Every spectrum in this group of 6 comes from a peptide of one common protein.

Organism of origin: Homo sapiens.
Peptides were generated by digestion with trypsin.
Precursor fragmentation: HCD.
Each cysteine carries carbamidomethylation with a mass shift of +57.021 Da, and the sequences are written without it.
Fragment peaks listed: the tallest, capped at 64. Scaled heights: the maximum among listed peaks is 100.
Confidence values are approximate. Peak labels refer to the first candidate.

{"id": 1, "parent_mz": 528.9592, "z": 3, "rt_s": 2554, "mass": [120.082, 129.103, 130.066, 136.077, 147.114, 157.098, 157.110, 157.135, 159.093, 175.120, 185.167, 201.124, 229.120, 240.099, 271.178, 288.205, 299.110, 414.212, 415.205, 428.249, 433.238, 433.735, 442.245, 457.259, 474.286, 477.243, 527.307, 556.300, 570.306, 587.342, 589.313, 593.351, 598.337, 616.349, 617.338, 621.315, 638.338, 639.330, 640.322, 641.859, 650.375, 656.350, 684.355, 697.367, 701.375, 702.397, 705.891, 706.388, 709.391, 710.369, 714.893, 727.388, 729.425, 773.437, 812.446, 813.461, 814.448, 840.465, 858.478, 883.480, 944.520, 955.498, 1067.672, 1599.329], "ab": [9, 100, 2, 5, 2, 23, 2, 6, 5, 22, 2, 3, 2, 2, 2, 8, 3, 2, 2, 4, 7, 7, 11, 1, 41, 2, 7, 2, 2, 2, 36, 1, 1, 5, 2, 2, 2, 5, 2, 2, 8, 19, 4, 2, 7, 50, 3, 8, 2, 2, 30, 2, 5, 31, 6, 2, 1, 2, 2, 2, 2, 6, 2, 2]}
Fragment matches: 175.120 -> y1, 288.205 -> y2, 474.286 -> y3, 589.313 -> y4, 702.397 -> y5, 773.437 -> y6, 650.375 -> y10^2, 714.893 -> y11^2, 157.098 -> b2, 570.306 -> b5, 812.446 -> b7, 883.480 -> b8, 442.245 -> b8^2, 556.300 -> b10^2, 157.110 -> y1-H2O, 271.178 -> y2-NH3, 457.259 -> y3-NH3, 641.859 -> y10-NH3^2, 706.388 -> y11-NH3^2, 433.238 -> b8-H2O^2, 433.735 -> b8-NH3^2, 697.367 -> b12-NH3^2, 129.103 -> a2, 201.124 -> internal-VE-CO, 229.120 -> internal-VE, 414.212 -> internal-EQR, 527.307 -> internal-QRNK, 159.093 -> W immonium
Best candidate: GVEQRNKALDWLR
Conf.: near certain

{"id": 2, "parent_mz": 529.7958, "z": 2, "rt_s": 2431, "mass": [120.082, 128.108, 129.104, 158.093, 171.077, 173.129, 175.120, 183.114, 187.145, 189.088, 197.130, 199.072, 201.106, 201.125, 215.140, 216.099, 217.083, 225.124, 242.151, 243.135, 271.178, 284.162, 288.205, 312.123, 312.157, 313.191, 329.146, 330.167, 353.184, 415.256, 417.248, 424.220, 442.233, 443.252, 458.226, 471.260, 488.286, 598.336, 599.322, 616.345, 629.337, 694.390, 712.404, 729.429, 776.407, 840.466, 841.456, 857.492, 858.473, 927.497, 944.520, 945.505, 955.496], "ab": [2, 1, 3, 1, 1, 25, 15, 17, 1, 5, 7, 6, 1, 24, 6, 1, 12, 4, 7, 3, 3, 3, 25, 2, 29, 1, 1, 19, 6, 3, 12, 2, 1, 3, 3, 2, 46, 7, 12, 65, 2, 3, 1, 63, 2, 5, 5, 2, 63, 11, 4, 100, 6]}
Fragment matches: 175.120 -> y1, 288.205 -> y2, 417.248 -> y3, 488.286 -> y4, 616.345 -> y5, 729.429 -> y6, 858.473 -> y7, 945.505 -> y8, 201.125 -> b2, 330.167 -> b3, 443.252 -> b4, 158.093 -> y1-NH3, 271.178 -> y2-NH3, 471.260 -> y4-NH3, 598.336 -> y5-H2O, 599.322 -> y5-NH3, 712.404 -> y6-NH3, 840.466 -> y7-H2O, 927.497 -> y8-H2O, 183.114 -> b2-H2O, 312.157 -> b3-H2O, 173.129 -> a2, 415.256 -> a4, 189.088 -> internal-SQ[Deamidated]-CO, 199.072 -> internal-SQ[Deamidated]-H2O, 215.140 -> internal-Q[Deamidated]L-CO, 217.083 -> internal-SQ[Deamidated], 242.151 -> internal-LQ, 243.135 -> internal-Q[Deamidated]L, 313.191 -> internal-LQA, 329.146 -> internal-QAE, 442.233 -> internal-Q[Deamidated]LQA, 458.226 -> internal-SQ[Deamidated]LQ
Best candidate: ISQ[Deamidated]LQAELR
Conf.: near certain

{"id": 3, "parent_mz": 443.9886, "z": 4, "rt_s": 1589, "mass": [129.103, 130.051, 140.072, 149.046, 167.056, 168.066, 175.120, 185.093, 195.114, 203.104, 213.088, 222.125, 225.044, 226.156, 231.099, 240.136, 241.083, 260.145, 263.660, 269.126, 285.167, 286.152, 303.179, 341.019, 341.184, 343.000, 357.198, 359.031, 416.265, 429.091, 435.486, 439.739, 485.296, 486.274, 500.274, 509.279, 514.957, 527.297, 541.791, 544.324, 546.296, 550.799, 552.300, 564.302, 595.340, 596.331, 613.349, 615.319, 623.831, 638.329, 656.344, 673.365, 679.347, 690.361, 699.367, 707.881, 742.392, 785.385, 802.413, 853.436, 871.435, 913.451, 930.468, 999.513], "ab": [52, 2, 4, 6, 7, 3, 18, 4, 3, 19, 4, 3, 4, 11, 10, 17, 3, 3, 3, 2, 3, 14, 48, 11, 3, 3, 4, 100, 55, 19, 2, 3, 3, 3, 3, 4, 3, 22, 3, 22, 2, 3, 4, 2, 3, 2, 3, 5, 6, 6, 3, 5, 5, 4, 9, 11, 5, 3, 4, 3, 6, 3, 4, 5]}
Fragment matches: 175.120 -> y1, 303.179 -> y2, 416.265 -> y3, 544.324 -> y4, 673.365 -> y5, 802.413 -> y6, 930.468 -> y7, 707.881 -> y11^2, 514.957 -> y12^3, 231.099 -> b2, 486.274 -> b8^2, 550.799 -> b9^2, 615.319 -> b10^2, 679.347 -> b11^2, 285.167 -> y2-H2O, 286.152 -> y2-NH3, 527.297 -> y4-NH3, 656.344 -> y5-NH3, 785.385 -> y6-NH3, 913.451 -> y7-NH3, 699.367 -> y11-NH3^2, 213.088 -> b2-H2O, 341.184 -> b3-H2O, 541.791 -> b9-H2O^2, 203.104 -> a2, 439.739 -> p-NH3^4, 226.156 -> internal-KP, 260.145 -> internal-KM, 357.198 -> internal-PKM, 485.296 -> internal-KPKM, 613.349 -> internal-PKMKQ, 742.392 -> internal-PKMKQE
Best candidate: TEKPKMKQEEQLQR
Conf.: near certain

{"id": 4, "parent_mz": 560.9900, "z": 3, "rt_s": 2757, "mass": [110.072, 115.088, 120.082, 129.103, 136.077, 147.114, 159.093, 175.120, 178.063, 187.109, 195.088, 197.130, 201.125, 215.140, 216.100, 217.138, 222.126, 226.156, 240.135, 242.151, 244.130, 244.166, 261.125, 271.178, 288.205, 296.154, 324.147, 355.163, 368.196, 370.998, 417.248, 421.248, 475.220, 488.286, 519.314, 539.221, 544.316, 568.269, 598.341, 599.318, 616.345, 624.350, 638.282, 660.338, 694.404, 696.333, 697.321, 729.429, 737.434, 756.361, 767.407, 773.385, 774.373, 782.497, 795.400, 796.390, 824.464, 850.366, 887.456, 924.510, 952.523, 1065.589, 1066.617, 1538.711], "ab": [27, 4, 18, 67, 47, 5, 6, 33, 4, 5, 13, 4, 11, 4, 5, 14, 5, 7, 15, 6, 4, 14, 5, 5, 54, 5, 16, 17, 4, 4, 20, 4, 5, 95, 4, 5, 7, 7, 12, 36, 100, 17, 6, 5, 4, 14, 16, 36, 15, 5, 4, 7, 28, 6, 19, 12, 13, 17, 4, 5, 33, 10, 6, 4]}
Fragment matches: 175.120 -> y1, 288.205 -> y2, 417.248 -> y3, 488.286 -> y4, 616.345 -> y5, 729.429 -> y6, 240.135 -> b2, 355.163 -> b3, 624.350 -> b5, 737.434 -> b6, 824.464 -> b7, 952.523 -> b8, 271.178 -> y2-NH3, 599.318 -> y5-NH3, 222.126 -> b2-H2O, 201.125 -> internal-IS, 216.100 -> internal-SQ, 242.151 -> internal-QL, 244.130 -> internal-KD
Best candidate: [Gln->pyro-Glu]-QKDLRISQLQAELR
Conf.: very likely

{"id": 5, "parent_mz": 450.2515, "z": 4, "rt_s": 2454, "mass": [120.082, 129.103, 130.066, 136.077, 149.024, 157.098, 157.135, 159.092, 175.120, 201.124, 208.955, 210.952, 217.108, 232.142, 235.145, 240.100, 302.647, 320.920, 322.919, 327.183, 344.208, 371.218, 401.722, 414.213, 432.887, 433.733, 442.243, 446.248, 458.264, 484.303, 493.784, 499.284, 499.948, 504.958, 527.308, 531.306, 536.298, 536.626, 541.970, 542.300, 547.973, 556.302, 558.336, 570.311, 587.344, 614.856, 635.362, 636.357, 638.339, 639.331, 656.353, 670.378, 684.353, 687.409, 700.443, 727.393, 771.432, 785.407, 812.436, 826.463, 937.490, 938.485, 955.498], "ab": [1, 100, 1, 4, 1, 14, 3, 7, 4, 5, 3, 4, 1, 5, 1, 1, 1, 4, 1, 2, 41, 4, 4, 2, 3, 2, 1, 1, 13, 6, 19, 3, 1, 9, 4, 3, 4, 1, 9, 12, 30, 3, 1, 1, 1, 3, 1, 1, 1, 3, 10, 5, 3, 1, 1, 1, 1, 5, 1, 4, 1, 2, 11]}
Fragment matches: 175.120 -> y1, 232.142 -> y2, 687.409 -> y5, 344.208 -> y5^2, 401.722 -> y6^2, 458.264 -> y7^2, 493.784 -> y8^2, 614.856 -> y10^2, 504.958 -> y12^3, 547.973 -> y13^3, 157.098 -> b2, 684.353 -> b6, 812.436 -> b7, 442.243 -> b8^2, 556.302 -> b10^2, 541.970 -> b14^3, 371.218 -> y3-NH3, 484.303 -> y4-NH3, 670.378 -> y5-NH3, 785.407 -> y6-NH3, 433.733 -> b8-NH3^2, 129.103 -> a2, 656.353 -> a6, 414.213 -> internal-EQR, 527.308 -> internal-QRNK, 159.092 -> W immonium, 542.300 -> b14^3 13C
Best candidate: GVEQRNKALDWLRGR
Conf.: near certain

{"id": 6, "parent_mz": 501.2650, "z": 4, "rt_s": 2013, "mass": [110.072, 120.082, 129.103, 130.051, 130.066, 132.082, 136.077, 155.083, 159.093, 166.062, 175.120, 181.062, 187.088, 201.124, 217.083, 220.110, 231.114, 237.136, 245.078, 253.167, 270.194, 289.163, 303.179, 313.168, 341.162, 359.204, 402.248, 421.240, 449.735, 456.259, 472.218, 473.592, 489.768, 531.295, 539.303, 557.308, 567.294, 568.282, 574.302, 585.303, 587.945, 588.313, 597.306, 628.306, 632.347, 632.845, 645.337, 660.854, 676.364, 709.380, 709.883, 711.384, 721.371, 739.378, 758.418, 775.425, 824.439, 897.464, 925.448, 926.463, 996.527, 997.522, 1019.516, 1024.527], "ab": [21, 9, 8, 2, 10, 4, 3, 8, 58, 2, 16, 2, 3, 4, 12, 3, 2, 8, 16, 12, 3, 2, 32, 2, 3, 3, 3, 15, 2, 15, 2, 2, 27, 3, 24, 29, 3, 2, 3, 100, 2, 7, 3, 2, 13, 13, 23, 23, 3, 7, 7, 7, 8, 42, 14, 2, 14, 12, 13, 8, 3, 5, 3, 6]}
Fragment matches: 175.120 -> y1, 303.179 -> y2, 531.295 -> y4, 588.313 -> y5, 421.240 -> y7^2, 489.768 -> y8^2, 539.303 -> y9^2, 632.347 -> y10^2, 660.854 -> y11^2, 709.380 -> y12^2, 270.194 -> b2, 456.259 -> b4, 585.303 -> b5, 739.378 -> b7, 1024.527 -> b9, 567.294 -> b15^3, 824.439 -> y7-NH3, 253.167 -> b2-NH3, 568.282 -> b5-NH3, 721.371 -> b7-H2O, 557.308 -> a5, 711.384 -> a7, 996.527 -> a9, 155.083 -> internal-PG, 237.136 -> internal-VH, 341.162 -> internal-PGW, 472.218 -> internal-REGE, 110.072 -> H immonium, 159.093 -> W immonium, 632.845 -> y10^2 13C, 709.883 -> y12^2 13C
Best candidate: LREGEPGWVHPRGVEQR
Conf.: near certain

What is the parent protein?
Galactosylgalactosylxylosylprotein 3-beta-glucuronosyltransferase 3 (B3GAT3, O94766).

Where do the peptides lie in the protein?
QKDLRISQLQAELR (46-59), ISQLQAELR (51-59), LREGEPGWVHPRGVEQR (145-161), GVEQRNKALDWLR (157-169), GVEQRNKALDWLRGR (157-171), TEKPKMKQEEQLQR (311-324).

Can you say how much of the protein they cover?
Residue count: 55 covered of 335 total (16%).